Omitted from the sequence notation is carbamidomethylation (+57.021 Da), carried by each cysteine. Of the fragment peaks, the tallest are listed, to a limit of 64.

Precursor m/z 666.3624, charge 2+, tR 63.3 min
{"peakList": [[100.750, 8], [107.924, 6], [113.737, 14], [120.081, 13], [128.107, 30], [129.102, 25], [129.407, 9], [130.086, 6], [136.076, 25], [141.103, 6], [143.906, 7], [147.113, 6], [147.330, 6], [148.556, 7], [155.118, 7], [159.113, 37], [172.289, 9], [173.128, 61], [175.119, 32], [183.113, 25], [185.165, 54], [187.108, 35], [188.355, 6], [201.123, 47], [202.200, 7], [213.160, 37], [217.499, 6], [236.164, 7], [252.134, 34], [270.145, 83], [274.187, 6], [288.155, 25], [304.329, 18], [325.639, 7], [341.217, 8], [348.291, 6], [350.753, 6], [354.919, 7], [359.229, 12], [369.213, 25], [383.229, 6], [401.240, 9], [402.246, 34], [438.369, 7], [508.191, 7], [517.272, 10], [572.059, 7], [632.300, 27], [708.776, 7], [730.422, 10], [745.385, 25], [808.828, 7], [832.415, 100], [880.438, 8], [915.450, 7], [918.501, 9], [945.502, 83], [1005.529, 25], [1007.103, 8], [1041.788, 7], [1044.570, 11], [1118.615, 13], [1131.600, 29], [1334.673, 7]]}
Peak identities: 159.113 = internal SV-28, 173.128 = a(2), 175.119 = y(1), 183.113 = b(2)-18, 185.165 = internal VL-28, 187.108 = internal SV, 201.123 = b(2), 213.160 = internal VL, 270.145 = b(3)-18, 274.187 = y(2), 288.155 = b(3), 369.213 = b(4)-18, 401.240 = internal TSVL, 402.246 = y(3), 517.272 = y(4), 632.300 = y(5), 745.385 = y(6), 832.415 = y(7), 945.502 = y(8), 1044.570 = y(9), 1131.600 = y(10)
Call: VTSVLSLDDQVR
Probability correct: 0.99
Also possible: nothing close
Share of listed intensity explained: 64%
Cleavages seen: 10 of 11
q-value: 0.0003
Order taken from the database: V1-T2

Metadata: The protein sample was treated with trypsin for digestion. The data come from Q Exactive.